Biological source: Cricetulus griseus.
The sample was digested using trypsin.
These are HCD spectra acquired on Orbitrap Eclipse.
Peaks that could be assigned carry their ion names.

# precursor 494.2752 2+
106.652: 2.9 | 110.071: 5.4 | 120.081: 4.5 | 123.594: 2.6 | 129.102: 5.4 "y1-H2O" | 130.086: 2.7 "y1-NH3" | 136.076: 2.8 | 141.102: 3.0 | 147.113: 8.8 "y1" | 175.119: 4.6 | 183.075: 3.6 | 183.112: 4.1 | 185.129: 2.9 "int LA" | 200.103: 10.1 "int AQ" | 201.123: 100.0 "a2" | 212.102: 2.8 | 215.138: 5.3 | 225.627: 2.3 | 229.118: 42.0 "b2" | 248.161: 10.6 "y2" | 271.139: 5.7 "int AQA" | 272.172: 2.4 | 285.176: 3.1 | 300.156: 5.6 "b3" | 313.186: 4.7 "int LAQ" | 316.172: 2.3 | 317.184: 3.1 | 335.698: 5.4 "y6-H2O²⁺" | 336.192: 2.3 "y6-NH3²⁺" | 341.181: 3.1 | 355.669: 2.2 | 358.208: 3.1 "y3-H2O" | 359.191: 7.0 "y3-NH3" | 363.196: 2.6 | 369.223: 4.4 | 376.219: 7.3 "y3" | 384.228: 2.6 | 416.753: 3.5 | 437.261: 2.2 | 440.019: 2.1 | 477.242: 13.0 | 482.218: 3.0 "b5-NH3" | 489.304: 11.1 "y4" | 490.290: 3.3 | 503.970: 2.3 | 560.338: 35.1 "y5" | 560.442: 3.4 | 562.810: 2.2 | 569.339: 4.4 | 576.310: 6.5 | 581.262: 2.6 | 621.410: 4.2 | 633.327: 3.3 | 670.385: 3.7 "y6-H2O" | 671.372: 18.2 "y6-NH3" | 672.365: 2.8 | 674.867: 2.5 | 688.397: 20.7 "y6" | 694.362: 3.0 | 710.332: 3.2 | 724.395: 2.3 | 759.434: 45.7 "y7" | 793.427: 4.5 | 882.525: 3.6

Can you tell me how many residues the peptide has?
The peptide has 9 residues.

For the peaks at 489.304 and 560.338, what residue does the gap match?
Difference 71.034, in line with alanine (A) (residue mass 71.037).

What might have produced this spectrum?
{"DLAQALQTK": "near certain"}

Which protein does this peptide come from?
Fatty acid synthase (Fasn, G3GXD7), residues 1144 to 1152 (other genes whose proteins hold it: 1).

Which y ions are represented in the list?
y1, y2, y3, y4, y5, y6 and y7.

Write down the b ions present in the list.
b2 and b3.

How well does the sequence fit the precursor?
The calculated m/z equals 494.2771; accordingly, the error equals -3.9 ppm.